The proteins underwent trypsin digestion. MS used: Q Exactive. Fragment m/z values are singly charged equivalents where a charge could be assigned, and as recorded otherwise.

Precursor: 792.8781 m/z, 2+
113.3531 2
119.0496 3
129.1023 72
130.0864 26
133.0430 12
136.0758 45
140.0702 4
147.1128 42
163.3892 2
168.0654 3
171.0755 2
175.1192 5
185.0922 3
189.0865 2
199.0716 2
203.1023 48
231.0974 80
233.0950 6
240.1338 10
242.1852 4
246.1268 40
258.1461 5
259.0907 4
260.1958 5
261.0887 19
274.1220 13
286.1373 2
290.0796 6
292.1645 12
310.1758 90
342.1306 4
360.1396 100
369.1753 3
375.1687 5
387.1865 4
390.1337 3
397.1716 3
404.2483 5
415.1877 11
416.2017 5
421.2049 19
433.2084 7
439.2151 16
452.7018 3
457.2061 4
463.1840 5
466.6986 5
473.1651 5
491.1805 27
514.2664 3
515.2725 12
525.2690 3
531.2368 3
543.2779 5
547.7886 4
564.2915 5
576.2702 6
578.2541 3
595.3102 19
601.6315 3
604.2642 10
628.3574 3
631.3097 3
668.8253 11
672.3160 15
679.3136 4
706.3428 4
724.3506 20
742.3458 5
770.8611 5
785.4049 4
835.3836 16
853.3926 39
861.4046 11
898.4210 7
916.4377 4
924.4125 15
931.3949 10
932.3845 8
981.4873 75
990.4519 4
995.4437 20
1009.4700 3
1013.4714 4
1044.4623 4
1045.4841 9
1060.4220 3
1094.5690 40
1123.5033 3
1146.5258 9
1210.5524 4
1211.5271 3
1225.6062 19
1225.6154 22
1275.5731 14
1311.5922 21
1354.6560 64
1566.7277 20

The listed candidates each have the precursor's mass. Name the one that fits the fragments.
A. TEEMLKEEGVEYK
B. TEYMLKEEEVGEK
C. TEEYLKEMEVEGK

A fits best. In terms of matched b and y ions, the counts are 20 for A, 4 for B and 6 for C.

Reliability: 0.99
Fragment matches: 129.1023: y1-H2O, 130.0864: y1-NH3, 136.0758: imm Y, 147.1128: y1, 203.1023: a2, 231.0974: b2, 233.0950: internal EM-CO, 240.1338: internal KE-H2O, 242.1852: internal LK, 258.1461: internal KE, 259.0907: internal EE, 261.0887: internal EM, 286.1373: internal EGV, 292.1645: y2-H2O, 310.1758: y2, 342.1306: b3-H2O, 360.1396: b3, 369.1753: internal KEE-H2O, 387.1865: internal KEE, 390.1337: internal EEM, 421.2049: y3-H2O, 439.2151: y3, 463.1840: a4, 473.1651: b4-H2O, 491.1805: b4, 547.7886: y9++, 576.2702: a5, 595.3102: y5, 604.2642: b5, 668.8253: y11-H2O++, 706.3428: y6-H2O, 724.3506: y6, 742.3458: y12++, 835.3836: y7-H2O, 853.3926: y7, 861.4046: b7, 981.4873: y8, 990.4519: b8, 1094.5690: y9, 1146.5258: b10, 1225.6154: y10, 1275.5731: b11, 1354.6560: y11